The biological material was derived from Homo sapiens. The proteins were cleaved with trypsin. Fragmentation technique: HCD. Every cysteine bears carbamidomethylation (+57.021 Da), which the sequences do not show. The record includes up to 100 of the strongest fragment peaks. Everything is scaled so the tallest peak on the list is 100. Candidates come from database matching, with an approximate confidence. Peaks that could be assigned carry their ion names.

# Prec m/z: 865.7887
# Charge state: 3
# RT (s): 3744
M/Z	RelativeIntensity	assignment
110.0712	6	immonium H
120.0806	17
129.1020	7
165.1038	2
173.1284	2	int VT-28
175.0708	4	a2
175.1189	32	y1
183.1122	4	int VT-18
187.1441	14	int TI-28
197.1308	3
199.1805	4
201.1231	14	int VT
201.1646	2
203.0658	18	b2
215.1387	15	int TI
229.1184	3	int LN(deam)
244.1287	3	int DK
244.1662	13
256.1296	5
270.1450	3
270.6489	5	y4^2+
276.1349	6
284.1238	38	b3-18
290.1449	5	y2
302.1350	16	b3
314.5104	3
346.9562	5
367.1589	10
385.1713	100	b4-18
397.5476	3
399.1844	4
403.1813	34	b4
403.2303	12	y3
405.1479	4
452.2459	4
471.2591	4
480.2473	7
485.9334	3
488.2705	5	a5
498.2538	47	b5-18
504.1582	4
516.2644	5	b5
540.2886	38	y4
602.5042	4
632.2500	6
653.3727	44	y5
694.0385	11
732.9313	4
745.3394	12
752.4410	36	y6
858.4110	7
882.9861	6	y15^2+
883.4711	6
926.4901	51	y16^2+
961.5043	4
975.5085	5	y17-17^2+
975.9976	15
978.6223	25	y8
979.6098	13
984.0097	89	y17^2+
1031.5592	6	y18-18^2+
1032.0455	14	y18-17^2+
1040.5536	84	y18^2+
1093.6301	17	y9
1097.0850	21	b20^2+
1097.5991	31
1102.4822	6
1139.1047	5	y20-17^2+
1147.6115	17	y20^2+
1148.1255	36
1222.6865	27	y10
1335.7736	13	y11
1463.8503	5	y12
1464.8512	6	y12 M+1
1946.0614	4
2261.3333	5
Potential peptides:
1) DSVTILN(deam)SGEDKIEDILVLHLDR	near certain
Chemical formula: C112H187N29O41; Theoretical neutral mass: 2594.3439 Da; Precursor error: +0.1 ppm; Explained intensity: 76%; Bond coverage: 18 of 22; Protein: Inositol polyphosphate 5-phosphatase OCRL (OCRL, Q01968); Organism: Homo sapiens; Precursor neutral mass: 2594.344 Da; Stretches of unproven order: D1-S2, G9-D11